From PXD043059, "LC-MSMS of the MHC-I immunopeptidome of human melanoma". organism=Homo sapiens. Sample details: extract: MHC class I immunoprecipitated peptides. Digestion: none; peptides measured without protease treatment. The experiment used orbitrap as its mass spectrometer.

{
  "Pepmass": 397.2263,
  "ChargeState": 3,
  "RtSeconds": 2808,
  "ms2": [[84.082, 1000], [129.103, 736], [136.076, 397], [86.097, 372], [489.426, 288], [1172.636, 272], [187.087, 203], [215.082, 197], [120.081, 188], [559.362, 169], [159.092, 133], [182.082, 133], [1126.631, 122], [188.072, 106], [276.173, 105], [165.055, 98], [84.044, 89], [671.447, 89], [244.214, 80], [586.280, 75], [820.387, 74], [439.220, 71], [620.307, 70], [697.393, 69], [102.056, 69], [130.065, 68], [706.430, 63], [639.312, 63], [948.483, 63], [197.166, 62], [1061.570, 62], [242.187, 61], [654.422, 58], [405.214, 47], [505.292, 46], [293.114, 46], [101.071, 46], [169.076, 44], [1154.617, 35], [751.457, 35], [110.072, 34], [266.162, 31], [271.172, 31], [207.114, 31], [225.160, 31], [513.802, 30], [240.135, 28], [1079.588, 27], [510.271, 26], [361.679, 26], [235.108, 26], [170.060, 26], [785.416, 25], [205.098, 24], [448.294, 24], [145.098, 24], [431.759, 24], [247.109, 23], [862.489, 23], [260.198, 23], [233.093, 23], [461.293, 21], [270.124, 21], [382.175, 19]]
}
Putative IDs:
1. KLKSFFKEY | 0.99
Mods: none
Calculated monoisotopic mass: 1188.6543 Da
Precursor error: +2.3 ppm
Backbone bonds with an ion: 6 of 8
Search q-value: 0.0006
Organism: Homo sapiens
Precursor neutral mass: 1188.657 Da
Stretches of unproven order: S4-F5, K7-E8
Marked peaks:
182.08: y1
439.22: y3
586.28: y4
820.39: y6
948.48: y7
1061.57: y8
242.19: b2
751.46: b6
293.11: y2-18
225.16: b2-17
431.76: b7-17^2
382.18: int(SFF)
405.21: int(FKE)
510.27: int(KSFF)
84.04: imm. E-18
84.08: imm. K-17
86.10: imm. L/I
102.06: imm. E
120.08: imm. F
136.08: imm. Y